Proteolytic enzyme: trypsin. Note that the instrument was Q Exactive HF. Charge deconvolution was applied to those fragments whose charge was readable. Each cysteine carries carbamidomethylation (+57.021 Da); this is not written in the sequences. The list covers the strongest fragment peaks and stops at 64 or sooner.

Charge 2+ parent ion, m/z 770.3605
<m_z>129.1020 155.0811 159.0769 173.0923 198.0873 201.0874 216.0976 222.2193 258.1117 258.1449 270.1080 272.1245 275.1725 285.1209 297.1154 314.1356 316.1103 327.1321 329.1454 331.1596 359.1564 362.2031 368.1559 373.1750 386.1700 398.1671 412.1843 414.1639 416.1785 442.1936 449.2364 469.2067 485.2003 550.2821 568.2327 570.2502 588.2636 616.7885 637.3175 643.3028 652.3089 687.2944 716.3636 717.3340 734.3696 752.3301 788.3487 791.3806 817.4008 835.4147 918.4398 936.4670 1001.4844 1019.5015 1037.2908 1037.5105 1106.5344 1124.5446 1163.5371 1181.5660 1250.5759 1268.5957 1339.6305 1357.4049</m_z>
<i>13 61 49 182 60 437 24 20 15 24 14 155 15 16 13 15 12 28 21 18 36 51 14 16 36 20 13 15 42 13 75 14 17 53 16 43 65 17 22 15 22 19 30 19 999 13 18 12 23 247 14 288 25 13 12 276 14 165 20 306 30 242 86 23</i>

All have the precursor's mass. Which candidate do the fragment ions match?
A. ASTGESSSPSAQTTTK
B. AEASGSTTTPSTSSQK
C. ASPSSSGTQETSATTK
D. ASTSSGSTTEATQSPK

Pick B, AEASGSTTTPSTSSQK. b and y ions matched in the spectrum: 1 for A, 17 for B, 1 for C and 2 for D.

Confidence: very high, 99%
Annotation: y2+ at 275.1725 | y3+ at 362.2031 | y4+ at 449.2364 | y5+ at 550.2821 | y6+ at 637.3175 | y7+ at 734.3696 | y8+ at 835.4147 | y9+ at 936.4670 | y10+ at 1037.5105 | y11+ at 1124.5446 | y12+ at 1181.5660 | y13+ at 1268.5957 | y14+ at 1339.6305 | b2+ at 201.0874 | b3+ at 272.1245 | b4+ at 359.1564 | b5+ at 416.1785 | y1-H2O+ at 129.1020 | y2-NH3+ at 258.1449 | y7-H2O+ at 716.3636 | y7-NH3+ at 717.3340 | y8-H2O+ at 817.4008 | y10-H2O+ at 1019.5015 | y11-H2O+ at 1106.5344 | y13-H2O+ at 1250.5759 | b5-H2O+ at 398.1671 | b6-H2O+ at 485.2003 | b8-H2O+ at 687.2944 | b9-H2O+ at 788.3487 | a2+ at 173.0923 | a4+ at 331.1596 | int. AS at 159.0769 | int. SQ-H2O at 198.0873 | int. SQ at 216.0976 | int. PSTS at 373.1750 | int. PSTSSQ at 588.2636